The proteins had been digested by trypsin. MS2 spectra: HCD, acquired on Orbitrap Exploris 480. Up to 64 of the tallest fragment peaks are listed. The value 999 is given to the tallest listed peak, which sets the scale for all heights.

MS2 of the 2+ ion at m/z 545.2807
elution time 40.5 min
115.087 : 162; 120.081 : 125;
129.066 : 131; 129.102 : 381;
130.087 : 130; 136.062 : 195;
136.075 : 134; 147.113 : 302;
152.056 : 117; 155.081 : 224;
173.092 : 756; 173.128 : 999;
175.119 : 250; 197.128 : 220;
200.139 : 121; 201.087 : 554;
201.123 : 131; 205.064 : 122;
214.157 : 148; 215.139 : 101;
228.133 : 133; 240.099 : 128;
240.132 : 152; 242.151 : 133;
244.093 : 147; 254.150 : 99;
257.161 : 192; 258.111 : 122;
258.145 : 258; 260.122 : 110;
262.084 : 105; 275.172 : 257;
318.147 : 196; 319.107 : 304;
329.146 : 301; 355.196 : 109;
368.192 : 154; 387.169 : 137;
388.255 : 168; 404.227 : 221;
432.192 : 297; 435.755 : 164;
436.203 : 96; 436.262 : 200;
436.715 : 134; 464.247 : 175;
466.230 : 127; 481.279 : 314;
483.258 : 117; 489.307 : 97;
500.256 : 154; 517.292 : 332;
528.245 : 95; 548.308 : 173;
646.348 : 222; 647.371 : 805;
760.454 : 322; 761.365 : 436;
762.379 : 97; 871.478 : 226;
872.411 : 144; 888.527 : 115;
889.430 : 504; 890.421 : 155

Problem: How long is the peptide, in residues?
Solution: 9 amino acid residues.

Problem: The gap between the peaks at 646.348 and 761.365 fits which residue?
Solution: Gap of 115.017 observed, consistent with residue mass 115.027 for aspartate (D).

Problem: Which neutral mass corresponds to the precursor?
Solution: In daltons, 1088.547, from (m/z − 1.00728) × 2.

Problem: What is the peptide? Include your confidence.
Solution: SIQDEITQR (prob. 0.98)

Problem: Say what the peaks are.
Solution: y1 at 175.119, y3 at 404.227, y5 at 646.348, y6 at 761.365, y7 at 889.430, b2 at 201.123, y7-NH3 at 872.411, y7-NH3++ at 436.715, a2 at 173.128

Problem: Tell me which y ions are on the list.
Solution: y1, y3, y5, y6 and y7.

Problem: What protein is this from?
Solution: Flagellin (fliC2, Q1LCL5), residues 111 to 119.